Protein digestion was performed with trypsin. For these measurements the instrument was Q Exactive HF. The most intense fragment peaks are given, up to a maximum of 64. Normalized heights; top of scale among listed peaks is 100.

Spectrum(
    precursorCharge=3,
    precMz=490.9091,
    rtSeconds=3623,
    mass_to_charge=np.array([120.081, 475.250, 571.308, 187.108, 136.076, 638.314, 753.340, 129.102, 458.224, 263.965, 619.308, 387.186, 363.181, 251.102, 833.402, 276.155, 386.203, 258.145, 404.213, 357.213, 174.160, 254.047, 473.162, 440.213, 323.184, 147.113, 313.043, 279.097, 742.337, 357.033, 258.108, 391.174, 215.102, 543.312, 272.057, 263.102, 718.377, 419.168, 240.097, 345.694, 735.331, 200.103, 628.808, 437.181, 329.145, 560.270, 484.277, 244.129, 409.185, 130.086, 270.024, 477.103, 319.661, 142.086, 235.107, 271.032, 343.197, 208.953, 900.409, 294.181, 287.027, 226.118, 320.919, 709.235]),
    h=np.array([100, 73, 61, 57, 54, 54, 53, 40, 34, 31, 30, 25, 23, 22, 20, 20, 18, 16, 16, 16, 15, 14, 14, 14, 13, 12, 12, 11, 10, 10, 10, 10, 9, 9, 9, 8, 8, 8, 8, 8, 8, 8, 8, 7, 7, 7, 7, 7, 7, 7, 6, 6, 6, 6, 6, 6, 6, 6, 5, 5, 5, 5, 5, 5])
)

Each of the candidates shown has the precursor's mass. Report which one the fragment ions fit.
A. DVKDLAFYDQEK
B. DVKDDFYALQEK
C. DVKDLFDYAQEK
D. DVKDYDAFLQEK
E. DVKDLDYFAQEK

C.

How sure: very high
Explained peaks:
  120.081 immonium F
  129.102 y1-H2O
  130.086 y1-NH3
  136.076 immonium Y
  147.113 y1
  187.108 a2
  200.103 int(AQ)
  215.102 b2
  235.107 int(YA)
  240.097 int(QE-H2O)
  244.129 int(KD)
  251.102 int(DY-CO)
  258.108 int(QE)
  258.145 y2-H2O
  263.102 int(FD)
  276.155 y2
  279.097 int(DY)
  319.661 y5++
  329.145 int(AQE)
  343.197 b3
  357.213 int(KDL)
  386.203 y3-H2O
  387.186 y3-NH3
  404.213 y3
  440.213 b4-H2O
  458.224 b4
  475.250 y4
  543.312 a5
  571.308 b5
  628.808 y10++
  638.314 y5
  718.377 b6
  735.331 y6-H2O
  753.340 y6
  833.402 b7
  900.409 y7